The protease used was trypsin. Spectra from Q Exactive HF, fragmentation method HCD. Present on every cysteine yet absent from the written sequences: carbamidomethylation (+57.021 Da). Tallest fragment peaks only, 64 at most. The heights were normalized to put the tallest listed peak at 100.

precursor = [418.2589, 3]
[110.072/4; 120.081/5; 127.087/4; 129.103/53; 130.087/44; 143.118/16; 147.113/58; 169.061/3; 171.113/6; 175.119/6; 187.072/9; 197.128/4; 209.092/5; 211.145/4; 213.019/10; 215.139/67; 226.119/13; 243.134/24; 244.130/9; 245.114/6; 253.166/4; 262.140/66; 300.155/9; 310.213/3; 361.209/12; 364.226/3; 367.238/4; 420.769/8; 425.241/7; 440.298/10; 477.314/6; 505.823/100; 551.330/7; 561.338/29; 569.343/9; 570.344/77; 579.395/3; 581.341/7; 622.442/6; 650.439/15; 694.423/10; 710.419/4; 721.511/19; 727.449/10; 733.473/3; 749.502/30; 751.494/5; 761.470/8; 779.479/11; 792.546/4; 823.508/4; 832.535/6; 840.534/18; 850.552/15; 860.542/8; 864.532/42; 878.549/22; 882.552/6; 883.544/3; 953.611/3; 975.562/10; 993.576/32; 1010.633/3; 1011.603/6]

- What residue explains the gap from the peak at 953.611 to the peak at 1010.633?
  The match is glycine (G): gap 57.022, residue mass 57.021.

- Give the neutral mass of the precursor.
  That works out to 1251.755 Da: (m/z − 1.00728) × 3.

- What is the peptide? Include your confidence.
  IEGLLRPLVDK 0.99

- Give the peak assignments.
  y(1)-H2O = 129.103 | y(1)-NH3 = 130.087 | int(GL-CO) = 143.118 | y(1) = 147.113 | int(EG-H2O) = 169.061 | int(GL) = 171.113 | int(EG) = 187.072 | int(PL) = 211.145 | a(2) = 215.139 | b(2) = 243.134 | y(2)-H2O = 244.130 | y(2)-NH3 = 245.114 | y(2) = 262.140 | b(3) = 300.155 | int(PLV) = 310.213 | y(3) = 361.209 | y(6)++ = 364.226 | y(7)++ = 420.769 | int(PLVD) = 425.241 | int(GLLR) = 440.298 | y(8)++ = 477.314 | y(9)++ = 505.823 | y(10)-H2O++ = 561.338 | y(10)++ = 570.344 | y(6)-NH3 = 710.419 | y(6) = 727.449 | b(7)-H2O = 761.470 | b(7) = 779.479 | y(7)-NH3 = 823.508 | y(7) = 840.534 | y(8) = 953.611 | y(9) = 1010.633

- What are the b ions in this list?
  b2, b3 and b7.

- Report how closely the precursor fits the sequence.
  Referenced to the computed m/z of 418.2590, the error is -0.2 ppm.

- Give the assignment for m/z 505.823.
  Peak at m/z 505.823, assigned y(9)++: the last 9 residues (GLLRPLVDK), charge 2+.